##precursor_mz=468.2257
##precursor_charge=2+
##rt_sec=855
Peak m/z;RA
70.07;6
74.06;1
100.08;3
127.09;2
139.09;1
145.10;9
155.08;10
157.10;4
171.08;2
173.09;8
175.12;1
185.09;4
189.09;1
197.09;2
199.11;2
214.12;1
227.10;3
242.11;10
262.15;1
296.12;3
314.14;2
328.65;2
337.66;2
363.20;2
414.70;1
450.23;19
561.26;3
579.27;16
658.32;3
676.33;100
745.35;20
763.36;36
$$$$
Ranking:
- ATSPESTSR	high, 99%
Modified residues: none
Molecular formula: C36H62N12O17
Monoisotopic mass: 934.4356 Da
Matched intensity: 95%
Bonds covered: 7 of 8
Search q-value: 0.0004
Taxon: Homo sapiens
Measured neutral mass: 934.437 Da
Stretches of unproven order: A1-T2
Annotated peaks: 175.12 [y(1)] | 262.15 [y(2)] | 363.20 [y(3)] | 450.23 [y(4)] | 579.27 [y(5)] | 676.33 [y(6)] | 763.36 [y(7)] | 173.09 [b(2)] | 561.26 [y(5)-H2O] | 658.32 [y(6)-H2O] | 745.35 [y(7)-H2O] | 155.08 [b(2)-H2O] | 242.11 [b(3)-H2O] | 145.10 [a(2)] | 157.10 [internal-SP-CO] | 171.08 [internal-TS-H2O] | 185.09 [internal-SP] | 189.09 [internal-TS] | 199.11 [internal-PE-CO] | 227.10 [internal-PE] | 296.12 [internal-SPE-H2O] | 314.14 [internal-SPE] | 70.07 [imm. P] | 74.06 [imm. T]

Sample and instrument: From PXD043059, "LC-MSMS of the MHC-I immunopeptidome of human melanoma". Sample species: Homo sapiens. Conditions of this sample: extract: MHC class I immunoprecipitated peptides. Note that the peptides were measured with no protease digestion. MS used: orbitrap.